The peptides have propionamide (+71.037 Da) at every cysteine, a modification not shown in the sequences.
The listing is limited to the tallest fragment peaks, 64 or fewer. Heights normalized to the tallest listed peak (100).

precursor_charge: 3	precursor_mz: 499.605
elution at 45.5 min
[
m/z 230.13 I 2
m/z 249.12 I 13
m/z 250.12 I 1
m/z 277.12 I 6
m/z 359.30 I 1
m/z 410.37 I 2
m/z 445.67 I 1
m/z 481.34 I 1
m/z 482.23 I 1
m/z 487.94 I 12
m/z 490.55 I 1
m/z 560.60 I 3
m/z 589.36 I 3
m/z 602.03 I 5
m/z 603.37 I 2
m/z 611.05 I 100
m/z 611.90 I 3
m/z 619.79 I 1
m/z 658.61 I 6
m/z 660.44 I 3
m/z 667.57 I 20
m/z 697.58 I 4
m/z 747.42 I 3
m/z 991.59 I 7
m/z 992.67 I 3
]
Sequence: YLTKPFSADDLVK (prob. 0.99)
Matched intensity: 92%
Order not shown by the fragments: L11-K13
Assignments:
- 359.30: y3 +LVK
- 589.36: y5 +DD
- 660.44: y6 +A
- 747.42: y7 +S
- 991.59: y9 +PF
- 560.60: y10++ +K
- 611.05: y11++ +T
- 667.57: y12++ +L
- 277.12: b2 +YL
- 603.37: b5 +TKP
- 487.94: y9-NH3++
- 602.03: y11-H2O++
- 658.61: y12-H2O++
- 249.12: a2
- 992.67: y9 isotope

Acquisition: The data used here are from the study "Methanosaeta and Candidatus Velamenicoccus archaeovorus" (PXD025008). Recorded for this sample: run type: fraction series; organism: Methanosaeta and Candidatus Velamenicoccus archaeovorus (enrichment culture); material: cells; medium: methanogenic medium with limonene as carbon source; extract: 10 000 S pellet (10kS cells); fraction: gel slice 10. Enzyme: trypsin. Spectra were recorded on LTQ Orbitrap Velos using CID fragmentation. Fragment m/z values are accurate only to about 0.5.